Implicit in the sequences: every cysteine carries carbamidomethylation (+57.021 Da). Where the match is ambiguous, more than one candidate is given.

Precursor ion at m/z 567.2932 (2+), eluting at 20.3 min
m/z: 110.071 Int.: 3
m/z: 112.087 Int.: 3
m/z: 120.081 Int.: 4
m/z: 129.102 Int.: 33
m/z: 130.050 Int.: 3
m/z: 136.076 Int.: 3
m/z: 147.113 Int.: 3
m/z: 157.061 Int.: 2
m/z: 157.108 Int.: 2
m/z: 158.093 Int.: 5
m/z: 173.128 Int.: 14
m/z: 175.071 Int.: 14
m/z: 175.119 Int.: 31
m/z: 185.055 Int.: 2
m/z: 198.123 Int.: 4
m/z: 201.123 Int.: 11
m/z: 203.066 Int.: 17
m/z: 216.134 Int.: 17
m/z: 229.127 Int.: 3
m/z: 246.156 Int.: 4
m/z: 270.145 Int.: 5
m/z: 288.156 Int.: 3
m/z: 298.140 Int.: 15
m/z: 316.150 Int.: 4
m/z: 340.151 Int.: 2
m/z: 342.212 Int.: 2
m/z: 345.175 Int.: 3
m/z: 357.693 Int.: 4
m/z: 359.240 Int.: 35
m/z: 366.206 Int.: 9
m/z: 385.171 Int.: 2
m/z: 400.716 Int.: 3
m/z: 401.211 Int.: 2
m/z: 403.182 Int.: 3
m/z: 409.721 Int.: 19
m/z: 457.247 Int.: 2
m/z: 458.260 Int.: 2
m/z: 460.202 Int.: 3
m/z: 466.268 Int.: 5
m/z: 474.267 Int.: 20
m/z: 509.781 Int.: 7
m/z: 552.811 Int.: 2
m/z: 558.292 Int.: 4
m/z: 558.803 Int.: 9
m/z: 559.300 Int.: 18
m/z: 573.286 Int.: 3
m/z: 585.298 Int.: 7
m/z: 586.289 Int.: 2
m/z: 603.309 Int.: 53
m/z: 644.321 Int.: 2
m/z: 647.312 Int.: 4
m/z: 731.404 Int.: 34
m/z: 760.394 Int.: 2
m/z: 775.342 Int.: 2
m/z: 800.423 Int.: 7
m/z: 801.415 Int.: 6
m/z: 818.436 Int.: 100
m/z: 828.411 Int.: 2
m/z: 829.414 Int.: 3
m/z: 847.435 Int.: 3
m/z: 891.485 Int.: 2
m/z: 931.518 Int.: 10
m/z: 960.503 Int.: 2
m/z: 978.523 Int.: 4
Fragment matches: 175.119 is y1 | 246.156 is y2 | 359.240 is y3 | 474.267 is y4 | 603.309 is y5 | 731.404 is y6 | 366.206 is y6 2+ | 818.436 is y7 | 409.721 is y7 2+ | 931.518 is y8 | 466.268 is y8 2+ | 509.781 is y9 2+ | 203.066 is b2 | 316.150 is b3 | 403.182 is b4 | 775.342 is b7 | 157.108 is y1-H2O | 158.093 is y1-NH3 | 229.127 is y2-NH3 | 342.212 is y3-NH3 | 585.298 is y5-H2O | 357.693 is y6-NH3 2+ | 800.423 is y7-H2O | 801.415 is y7-NH3 | 400.716 is y7-H2O 2+ | 401.211 is y7-NH3 2+ | 185.055 is b2-H2O | 298.140 is b3-H2O | 385.171 is b4-H2O | 175.071 is a2 | 288.156 is a3 | 558.292 is precursor-H2O 2+ | 173.128 is int SI-CO | 198.123 is int SK-H2O | 201.123 is int SI | 216.134 is int SK | 345.175 is int SKE | 458.260 is int ISKE | 460.202 is int SKED | 112.087 is R-NH3 immonium
Best match: DSISKEDLAR, confident, 99%
Modifications: none
Calculated mass: 1132.5724 Da
Precursor mass error: -0.5 ppm
Matched intensity: 81%
Observed mass: 1132.572 Da

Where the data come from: Experimental condition: run type: standard. Precursors were fragmented using HCD. The sample consists of synthetic peptides.